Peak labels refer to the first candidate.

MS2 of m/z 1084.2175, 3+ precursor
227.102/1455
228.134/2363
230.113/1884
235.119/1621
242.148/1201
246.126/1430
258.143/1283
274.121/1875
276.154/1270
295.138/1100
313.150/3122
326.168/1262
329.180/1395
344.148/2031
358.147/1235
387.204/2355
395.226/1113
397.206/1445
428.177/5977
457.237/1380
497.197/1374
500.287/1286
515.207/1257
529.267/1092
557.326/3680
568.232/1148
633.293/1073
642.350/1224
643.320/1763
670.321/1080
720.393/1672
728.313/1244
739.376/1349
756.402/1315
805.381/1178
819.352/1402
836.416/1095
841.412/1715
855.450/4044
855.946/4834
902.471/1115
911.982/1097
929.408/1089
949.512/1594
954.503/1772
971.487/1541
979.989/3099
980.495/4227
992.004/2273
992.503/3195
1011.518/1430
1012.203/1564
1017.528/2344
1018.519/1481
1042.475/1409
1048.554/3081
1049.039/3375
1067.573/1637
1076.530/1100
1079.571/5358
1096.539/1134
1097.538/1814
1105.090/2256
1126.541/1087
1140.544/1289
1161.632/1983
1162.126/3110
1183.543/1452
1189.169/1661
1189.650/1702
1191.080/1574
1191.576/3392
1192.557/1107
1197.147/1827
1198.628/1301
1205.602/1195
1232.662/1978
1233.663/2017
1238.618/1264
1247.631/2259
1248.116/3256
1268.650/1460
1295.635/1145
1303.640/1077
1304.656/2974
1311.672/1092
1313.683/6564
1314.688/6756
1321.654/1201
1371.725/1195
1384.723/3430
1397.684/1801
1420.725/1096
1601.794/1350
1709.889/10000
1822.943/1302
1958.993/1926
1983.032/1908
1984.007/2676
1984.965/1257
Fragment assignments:
* 276.154 = y2 +EK
* 557.326 = y5 +PAL
* 720.393 = y6 +Y
* 1079.571 = y9 +PVY
* 1313.683 = y11 +PH
* 1384.723 = y12 +A
* 1709.889 = y15 +PEV
* 855.450 = y15(2+)
* 1822.943 = y16 +L
* 911.982 = y16(2+)
* 1983.032 = y17 +C[Carbamidomethyl]
* 992.004 = y17(2+)
* 1048.554 = y18(2+) +I
* 1105.090 = y19(2+) +L
* 1161.632 = y20(2+) +L
* 1197.147 = y21(2+) +A
* 1232.662 = y22(2+) +A
* 929.408 = b10
* 1042.475 = b11 +L
* 1268.650 = b13 +LI
* 258.143 = y2-H2O
* 1198.628 = y10-H2O
* 497.197 = b5-NH3
* 1126.541 = b22-NH3(2+)
* 230.113 = int. SAA
* 295.138 = int. PNT-H2O
* 313.150 = int. PNT
* 326.168 = int. PEV
* 387.204 = int. LIC[Carbamidomethyl]
* 397.206 = int. PEVA
* 428.177 = int. PNTD
* 500.287 = int. LLIC[Carbamidomethyl]
* 515.207 = int. PNTDS
* 855.946 = y15(2+)+i
* 992.503 = y17(2+)+i
* 1162.126 = y20(2+)+i
* 1314.688 = y11+i
Match: SNPNTDSAAALLIC[Carbamidomethyl]LPEVAPHPVYYPALEK
Confidence in the match: 0.90
Formula: C147H228N36O45S
Monoisotopic mass: 3249.6380 Da
Intensity explained: 49%
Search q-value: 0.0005
Source protein: Phosphatidylinositol 4,5-bisphosphate 3-kinase catalytic subunit delta isoform (PIK3CD, O00329)
Position in protein: 461-490
Organism: Homo sapiens
Order not fixed by the main ion series: S1-A8, P16-V18, P20-H21, P22-Y24, P26-L28, E29-K30

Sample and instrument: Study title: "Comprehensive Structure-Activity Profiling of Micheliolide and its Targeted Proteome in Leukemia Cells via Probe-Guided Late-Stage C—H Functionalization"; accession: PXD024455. The sample originates from Homo sapiens. Sample details: strain: M9-ENL1; material: cell lysate; extract: neutravidin pull-down with biotinylated micheliolide probe. For digestion, trypsin was used. How were the spectra acquired? On Q Exactive Plus, using HCD.